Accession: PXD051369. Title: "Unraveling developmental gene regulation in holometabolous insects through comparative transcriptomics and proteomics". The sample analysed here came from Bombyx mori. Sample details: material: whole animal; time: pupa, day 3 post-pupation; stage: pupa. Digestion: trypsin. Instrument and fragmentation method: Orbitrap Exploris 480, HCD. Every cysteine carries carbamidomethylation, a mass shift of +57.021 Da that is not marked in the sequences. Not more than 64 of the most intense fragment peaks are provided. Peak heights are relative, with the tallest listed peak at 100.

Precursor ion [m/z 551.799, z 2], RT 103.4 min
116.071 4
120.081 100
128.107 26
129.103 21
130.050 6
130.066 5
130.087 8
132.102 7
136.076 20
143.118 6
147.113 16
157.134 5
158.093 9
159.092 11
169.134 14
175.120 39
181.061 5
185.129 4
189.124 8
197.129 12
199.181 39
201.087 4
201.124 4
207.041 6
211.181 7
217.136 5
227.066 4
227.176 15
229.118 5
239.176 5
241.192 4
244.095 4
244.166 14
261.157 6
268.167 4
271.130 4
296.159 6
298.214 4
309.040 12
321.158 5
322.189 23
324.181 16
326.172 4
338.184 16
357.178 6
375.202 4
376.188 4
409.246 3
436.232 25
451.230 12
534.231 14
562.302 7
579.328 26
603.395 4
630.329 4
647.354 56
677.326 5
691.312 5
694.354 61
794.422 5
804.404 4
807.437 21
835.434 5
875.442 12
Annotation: 175.12 y1 +R, 338.18 y2 +Y, 579.33 y4 +QI, 694.35 y5 +D, 807.44 y6 +L, 296.16 b3 +(-17.03)-QAL, 409.25 b4 +L, 158.09 y1-NH3, 321.16 y2-NH3, 562.30 y4-NH3, 677.33 y5-NH3, 268.17 a3, 298.21 internal-ALL, 357.18 internal-LDQ, 136.08 immonium Y
Best match: (-17.03)-QALLDQIYR (almost certain)
Modified residues: cyclisation to pyroglutamate on the N-terminus
Calculated monoisotopic mass: 1101.5819 Da
Share of listed intensity explained: 28%
Species: Bombyx mori
Precursor neutral mass: 1101.583 Da
Order not shown by the fragments: Q1-L3, Q6-I7